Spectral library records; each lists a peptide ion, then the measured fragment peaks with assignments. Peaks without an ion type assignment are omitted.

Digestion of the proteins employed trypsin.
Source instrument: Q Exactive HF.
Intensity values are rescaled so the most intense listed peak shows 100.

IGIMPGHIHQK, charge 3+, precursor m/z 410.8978
[86.097, 100] (Imm-L/I)
[101.072, 2] (Imm-Q)
[104.053, 29] (Imm-M)
[110.072, 15] (Imm-H)
[129.103, 10] (y1-H2O)
[130.087, 7] (y1-NH3)
[143.118, 20] (a2)
[147.113, 7] (y1)
[171.113, 15] (b2)
[251.152, 2] (int. HI)
[257.162, 3] (y2-H2O)
[258.145, 4] (y2-NH3)
[266.126, 2] (int. HQ)
[275.172, 3] (y2)
[292.141, 5] (int. PGH)
[331.691, 2] (y5++)
[360.202, 2] (y6++)
[405.222, 3] (p-NH3+++)
[408.728, 16] (y7++)
[474.245, 3] (y8++)
[525.316, 3] (y4)
[542.286, 5] (int. PGHIH)
[559.307, 2] (y10++)
[662.371, 2] (y5)
[670.344, 2] (int. PGHIHQ)
[719.395, 4] (y6)
[816.448, 15] (y7)
Match confidence: 99%